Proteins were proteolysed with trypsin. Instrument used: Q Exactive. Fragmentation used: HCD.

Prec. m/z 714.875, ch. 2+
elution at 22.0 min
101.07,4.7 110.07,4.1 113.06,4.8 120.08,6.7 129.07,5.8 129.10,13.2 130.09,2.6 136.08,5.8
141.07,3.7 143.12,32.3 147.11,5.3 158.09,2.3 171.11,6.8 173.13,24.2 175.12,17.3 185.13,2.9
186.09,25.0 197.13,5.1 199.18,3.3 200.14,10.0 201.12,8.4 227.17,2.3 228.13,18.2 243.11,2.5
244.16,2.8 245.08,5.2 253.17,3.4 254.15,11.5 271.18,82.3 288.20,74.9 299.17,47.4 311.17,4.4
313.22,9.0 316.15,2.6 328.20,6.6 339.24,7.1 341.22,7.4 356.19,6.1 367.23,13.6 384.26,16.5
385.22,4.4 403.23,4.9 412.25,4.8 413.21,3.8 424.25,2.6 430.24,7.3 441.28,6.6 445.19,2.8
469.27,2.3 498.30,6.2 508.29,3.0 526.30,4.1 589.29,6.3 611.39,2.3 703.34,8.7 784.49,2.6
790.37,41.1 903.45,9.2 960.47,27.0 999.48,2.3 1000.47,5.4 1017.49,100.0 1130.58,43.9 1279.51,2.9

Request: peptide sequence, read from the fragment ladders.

Precursor record: m/z 714.875 | charge 2+ | neutral mass 1427.735 Da.

The y ladder begins at 19.018 (water plus a proton) and is read from the C-terminus:
y1 175.12: +156.10 = R
y2 288.20: +113.08 = L/I
y3 403.23: +115.03 = D
y? 589.29: +186.06 = a gap that could be W, or A + D, or E + G
y? 703.34: +114.05 = N
y? 790.37: +87.03 = S
y? 903.45: +113.08 = L/I
y? 960.47: +57.02 = G
y? 1017.49: +57.02 = G
y? 1130.58: +113.09 = L/I
The last y ion falls 298.16 short of MH+, which corresponds to an unresolved gap

The b ladder begins at 1.007 (a proton) and is read from the N-terminus:
b? 129.07: +128.06 = a gap that could be Q, or A + G
b? 186.09: +57.02 = G
b? 299.17: +113.08 = L/I
b? 412.25: +113.08 = L/I
b? 469.27: +57.02 = G
b? 526.30: +57.03 = G

So far the sequence reads <128.06>GLLGGLSN<186.06>DLR, with masses in place of the unread parts. L stands for leucine or isoleucine, which have the same mass.

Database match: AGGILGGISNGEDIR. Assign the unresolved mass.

128.06 = AG (calculated 128.059)
186.06 = GE (calculated 186.064)
The whole peptide comes to 1427.737 Da, against 1427.735 measured.

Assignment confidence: 0.99
Interpreted peaks:
101.07 → a2
129.07 → b2
143.12 → GI-CO internal
158.09 → a3
171.11 → GI internal
173.13 → IS-CO internal
175.12 → y1
186.09 → b3
199.18 → IL-CO internal
201.12 → IS internal
227.17 → IL internal
228.13 → GGI internal
245.08 → ED internal
271.18 → y2-NH3
288.20 → y2
299.17 → b4
341.22 → GGIL internal
384.26 → a5
385.22 → y3-H2O
403.23 → y3
412.25 → b5
441.28 → a6
469.27 → b6
498.30 → a7
508.29 → b7-H2O
526.30 → b7
589.29 → y5
703.34 → y6
790.37 → y7
903.45 → y8
960.47 → y9
999.48 → y10-H2O
1000.47 → y10-NH3
1017.49 → y10
1130.58 → y11